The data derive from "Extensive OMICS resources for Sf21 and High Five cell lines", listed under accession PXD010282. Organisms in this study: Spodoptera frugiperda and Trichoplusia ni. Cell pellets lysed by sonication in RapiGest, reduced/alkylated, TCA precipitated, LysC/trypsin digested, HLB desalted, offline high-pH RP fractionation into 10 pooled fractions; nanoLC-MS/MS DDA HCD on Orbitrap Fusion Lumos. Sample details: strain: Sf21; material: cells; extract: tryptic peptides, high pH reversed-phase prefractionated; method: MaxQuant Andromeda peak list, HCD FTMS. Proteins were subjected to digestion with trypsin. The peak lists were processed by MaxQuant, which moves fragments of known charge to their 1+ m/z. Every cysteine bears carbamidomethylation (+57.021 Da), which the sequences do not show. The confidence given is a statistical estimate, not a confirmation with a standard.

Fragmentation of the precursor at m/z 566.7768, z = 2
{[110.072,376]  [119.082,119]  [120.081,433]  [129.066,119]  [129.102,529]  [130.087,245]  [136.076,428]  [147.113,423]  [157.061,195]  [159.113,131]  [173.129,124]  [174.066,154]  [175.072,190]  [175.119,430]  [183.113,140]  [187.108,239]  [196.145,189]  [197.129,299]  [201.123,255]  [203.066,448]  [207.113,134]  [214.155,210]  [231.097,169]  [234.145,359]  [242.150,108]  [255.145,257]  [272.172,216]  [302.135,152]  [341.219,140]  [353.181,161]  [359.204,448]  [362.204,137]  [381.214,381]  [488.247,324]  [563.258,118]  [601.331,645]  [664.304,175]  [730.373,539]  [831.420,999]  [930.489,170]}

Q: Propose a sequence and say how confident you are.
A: SDVTELESPR
Chance of being right: 0.99

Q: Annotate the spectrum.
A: [(831.420, "y_7"), (601.331, "y_5"), (730.373, "y_6"), (203.066, "b_2"), (359.204, "y_3"), (175.119, "y_1"), (488.247, "y_4"), (255.145, "y_2-NH3"), (201.123, "internal-VT"), (272.172, "y_2"), (175.072, "a_2"), (930.489, "y_8"), (231.097, "internal-TE"), (302.135, "b_3"), (183.113, "internal-VT-H2O"), (173.129, "internal-VT-CO")]

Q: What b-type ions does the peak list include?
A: b2 and b3.

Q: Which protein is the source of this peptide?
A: Kinase D-interacting substrate of 220 kDa B isoform X1 (LOC118266905, A0A9R0D109, Spodoptera frugiperda), residues 1751 to 1760.